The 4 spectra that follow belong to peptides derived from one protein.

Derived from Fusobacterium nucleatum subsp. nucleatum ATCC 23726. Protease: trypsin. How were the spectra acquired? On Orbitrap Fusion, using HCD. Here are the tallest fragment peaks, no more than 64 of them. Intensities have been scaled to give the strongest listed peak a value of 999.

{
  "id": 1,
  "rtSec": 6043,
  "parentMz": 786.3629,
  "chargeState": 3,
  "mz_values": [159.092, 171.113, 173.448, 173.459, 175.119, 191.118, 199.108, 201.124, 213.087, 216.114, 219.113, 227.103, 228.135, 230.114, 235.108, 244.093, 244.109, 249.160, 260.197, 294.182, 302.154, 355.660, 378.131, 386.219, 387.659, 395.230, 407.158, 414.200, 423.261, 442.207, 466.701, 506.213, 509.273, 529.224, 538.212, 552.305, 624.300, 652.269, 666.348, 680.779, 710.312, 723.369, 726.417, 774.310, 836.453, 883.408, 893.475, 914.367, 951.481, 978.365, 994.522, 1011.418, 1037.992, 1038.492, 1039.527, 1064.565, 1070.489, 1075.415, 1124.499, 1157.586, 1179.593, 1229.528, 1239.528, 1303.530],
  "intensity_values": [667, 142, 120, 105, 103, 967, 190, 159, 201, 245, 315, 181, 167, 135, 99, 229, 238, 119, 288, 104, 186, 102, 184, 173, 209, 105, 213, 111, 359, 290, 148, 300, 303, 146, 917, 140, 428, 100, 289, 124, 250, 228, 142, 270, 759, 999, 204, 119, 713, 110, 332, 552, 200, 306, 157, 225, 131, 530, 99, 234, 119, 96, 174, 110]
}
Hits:
#1 FAPEM(ox)REDWDIDGLNEYLK (confidence 98%)
Peak annotations:
159.092 → imm W
191.118 → a(2)
219.113 → b(2)
260.197 → y(2)
407.158 → internal NEY
414.200 → internal GLNE
423.261 → y(3)
552.305 → y(4)
666.348 → y(5)
774.310 → internal PEM(ox)RED
836.453 → y(7)
951.481 → y(8)
1064.565 → y(9)
1179.593 → y(10)
1229.528 → b(10)-CH4SO

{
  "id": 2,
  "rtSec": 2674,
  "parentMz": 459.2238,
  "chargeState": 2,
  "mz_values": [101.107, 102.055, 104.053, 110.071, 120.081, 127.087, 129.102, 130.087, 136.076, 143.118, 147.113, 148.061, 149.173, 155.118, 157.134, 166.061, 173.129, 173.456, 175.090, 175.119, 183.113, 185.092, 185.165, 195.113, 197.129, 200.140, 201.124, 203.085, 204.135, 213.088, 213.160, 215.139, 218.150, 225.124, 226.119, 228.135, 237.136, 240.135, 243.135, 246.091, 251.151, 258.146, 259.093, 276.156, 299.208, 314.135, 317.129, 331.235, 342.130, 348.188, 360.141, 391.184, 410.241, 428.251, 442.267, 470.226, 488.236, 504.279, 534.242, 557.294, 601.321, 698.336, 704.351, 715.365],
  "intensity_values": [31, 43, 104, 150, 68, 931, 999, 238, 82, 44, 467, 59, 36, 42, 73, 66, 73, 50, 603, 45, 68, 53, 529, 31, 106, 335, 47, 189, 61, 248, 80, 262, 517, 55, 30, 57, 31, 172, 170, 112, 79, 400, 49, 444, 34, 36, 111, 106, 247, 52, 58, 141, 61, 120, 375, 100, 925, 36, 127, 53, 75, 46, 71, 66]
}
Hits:
#1 AMNIPDEK (confidence 99%)
Peak annotations:
101.107 → imm K
102.055 → imm E
104.053 → imm M
129.102 → y(1)-H2O
130.087 → y(1)-NH3
147.113 → y(1)
175.090 → a(2)
203.085 → b(2)
258.146 → y(2)-H2O
276.156 → y(2)
317.129 → b(3)
342.130 → internal PDE
391.184 → y(3)
470.226 → y(4)-H2O
488.236 → y(4)
601.321 → y(5)
698.336 → y(6)-NH3
715.365 → y(6)

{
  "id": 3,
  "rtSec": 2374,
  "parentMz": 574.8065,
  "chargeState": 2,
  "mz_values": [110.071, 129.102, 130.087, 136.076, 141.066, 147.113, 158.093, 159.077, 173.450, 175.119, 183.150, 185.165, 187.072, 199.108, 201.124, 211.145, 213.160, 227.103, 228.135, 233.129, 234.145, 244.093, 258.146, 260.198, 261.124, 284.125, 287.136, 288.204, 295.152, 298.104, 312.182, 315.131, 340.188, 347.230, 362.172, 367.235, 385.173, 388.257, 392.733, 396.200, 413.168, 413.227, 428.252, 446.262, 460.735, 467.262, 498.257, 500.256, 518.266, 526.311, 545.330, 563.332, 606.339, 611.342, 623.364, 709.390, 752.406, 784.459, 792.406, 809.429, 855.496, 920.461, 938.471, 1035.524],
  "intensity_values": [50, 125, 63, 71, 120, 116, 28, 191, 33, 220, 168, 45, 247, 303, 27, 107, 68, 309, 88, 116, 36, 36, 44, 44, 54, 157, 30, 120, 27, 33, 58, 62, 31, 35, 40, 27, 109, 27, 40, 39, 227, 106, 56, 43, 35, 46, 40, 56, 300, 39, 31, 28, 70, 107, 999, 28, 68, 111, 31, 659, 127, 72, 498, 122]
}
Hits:
#1 LPEGEPITHR (confidence 99%)
Peak annotations:
110.071 → imm H
158.093 → y(1)-NH3
159.077 → internal EG-CO
175.119 → y(1)
183.150 → a(2)
187.072 → internal EG
199.108 → internal PE-CO
211.145 → b(2)
227.103 → internal PE
284.125 → internal PEG
295.152 → y(2)-NH3
312.182 → y(2)
340.188 → b(3)
396.200 → y(3)-NH3
413.168 → internal PEGE
413.227 → y(3)
460.735 → y(8)-H2O(2+)
518.266 → y(9)(2+)
526.311 → y(4)
606.339 → y(5)-NH3
623.364 → y(5)
752.406 → y(6)
792.406 → y(7)-NH3
809.429 → y(7)
920.461 → y(8)-H2O
938.471 → y(8)
1035.524 → y(9)

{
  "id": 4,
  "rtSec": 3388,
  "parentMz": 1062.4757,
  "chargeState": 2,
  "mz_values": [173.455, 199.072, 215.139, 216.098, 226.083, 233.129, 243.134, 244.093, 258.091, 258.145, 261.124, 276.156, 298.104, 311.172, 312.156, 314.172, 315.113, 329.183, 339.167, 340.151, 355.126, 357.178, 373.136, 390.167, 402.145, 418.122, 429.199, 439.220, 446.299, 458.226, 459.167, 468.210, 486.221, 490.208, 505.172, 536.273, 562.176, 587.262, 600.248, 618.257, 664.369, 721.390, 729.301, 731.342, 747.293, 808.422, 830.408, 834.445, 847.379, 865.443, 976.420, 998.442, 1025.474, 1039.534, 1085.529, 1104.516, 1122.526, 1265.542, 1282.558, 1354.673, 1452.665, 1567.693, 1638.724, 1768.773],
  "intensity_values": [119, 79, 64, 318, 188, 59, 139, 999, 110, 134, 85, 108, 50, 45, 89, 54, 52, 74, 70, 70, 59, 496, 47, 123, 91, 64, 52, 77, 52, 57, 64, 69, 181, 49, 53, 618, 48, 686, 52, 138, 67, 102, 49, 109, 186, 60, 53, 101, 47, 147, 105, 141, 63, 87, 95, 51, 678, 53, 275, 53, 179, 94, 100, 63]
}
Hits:
#1 NEIEADGLC(cam)PC(cam)GSGKPYEK (confidence 99%)
Peak annotations:
215.139 → internal EI-CO
216.098 → a(2)
226.083 → b(2)-H2O
233.129 → internal PY-CO
243.134 → internal EI
244.093 → b(2)
258.091 → internal C(cam)P
258.145 → y(2)-H2O
261.124 → internal PY
276.156 → y(2)
314.172 → internal IEA
315.113 → internal PC(cam)G
329.183 → a(3)
339.167 → b(3)-H2O
340.151 → b(3)-NH3
357.178 → b(3)
373.136 → internal EADG
390.167 → internal PYE
402.145 → internal PC(cam)GS
418.122 → internal C(cam)PC(cam)
429.199 → internal IEAD
439.220 → y(3)
458.226 → a(4)
459.167 → internal PC(cam)GSG
468.210 → b(4)-H2O
486.221 → b(4)
536.273 → y(4)
587.262 → internal PC(cam)GSGK
664.369 → y(5)
721.390 → y(6)
729.301 → b(7)
808.422 → y(7)
865.443 → y(8)
1025.474 → y(9)
1104.516 → y(10)-H2O
1122.526 → y(10)
1265.542 → y(11)-NH3
1282.558 → y(11)
1452.665 → y(13)
1567.693 → y(14)
1638.724 → y(15)

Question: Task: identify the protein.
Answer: Protein translocase subunit SecA (secA, Q8RI93).

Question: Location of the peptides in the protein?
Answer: AMNIPDEK (263-270), LPEGEPITHR (622-631), FAPEMREDWDIDGLNEYLK (702-720), NEIEADGLCPCGSGKPYEK (847-865).

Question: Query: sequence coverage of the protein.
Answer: Together they cover 56 out of 869 residues (6%).